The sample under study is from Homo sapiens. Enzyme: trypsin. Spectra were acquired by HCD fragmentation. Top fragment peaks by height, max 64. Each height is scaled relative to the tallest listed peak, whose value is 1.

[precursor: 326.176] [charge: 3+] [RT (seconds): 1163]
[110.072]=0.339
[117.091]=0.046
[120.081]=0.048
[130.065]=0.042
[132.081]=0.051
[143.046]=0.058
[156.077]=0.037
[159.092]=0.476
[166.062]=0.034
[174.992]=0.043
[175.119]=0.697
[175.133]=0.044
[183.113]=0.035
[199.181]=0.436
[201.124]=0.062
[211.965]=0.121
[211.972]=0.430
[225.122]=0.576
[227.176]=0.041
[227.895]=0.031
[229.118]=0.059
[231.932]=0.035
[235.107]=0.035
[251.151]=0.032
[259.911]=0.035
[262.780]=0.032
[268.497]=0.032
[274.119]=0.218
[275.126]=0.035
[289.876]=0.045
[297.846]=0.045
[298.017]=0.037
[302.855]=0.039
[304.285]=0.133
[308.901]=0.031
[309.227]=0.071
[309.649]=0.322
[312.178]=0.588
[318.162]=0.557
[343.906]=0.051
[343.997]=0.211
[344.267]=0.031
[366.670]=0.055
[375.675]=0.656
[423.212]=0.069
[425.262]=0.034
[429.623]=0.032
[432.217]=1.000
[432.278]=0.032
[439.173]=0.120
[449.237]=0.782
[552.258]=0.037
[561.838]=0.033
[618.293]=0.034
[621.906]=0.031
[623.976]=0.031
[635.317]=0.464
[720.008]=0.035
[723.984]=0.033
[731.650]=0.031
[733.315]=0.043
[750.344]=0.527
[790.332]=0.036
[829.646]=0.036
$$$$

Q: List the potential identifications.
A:
1. IIDWHHR [near certain, 99%]

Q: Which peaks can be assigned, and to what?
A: y1+ (175.119) | y2+ (312.178) | y3+ (449.237) | y3++ (225.122) | y4+ (635.317) | y4++ (318.162) | y5+ (750.344) | y5++ (375.675) | y6++ (432.217) | b2+ (227.176) | y4-NH3+ (618.293) | y4-NH3++ (309.649) | y5-NH3+ (733.315) | y5-H2O++ (366.670) | y6-H2O++ (423.212) | a2+ (199.181) | internal ID-CO (201.124) | internal ID (229.118) | internal HH (275.126) | internal DWH (439.173) | internal IDWH (552.258) | Imm-H (110.072) | Imm-W (159.092)

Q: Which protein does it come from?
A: NUAK family SNF1-like kinase 1 (NUAK1, O60285), residues 331 to 337.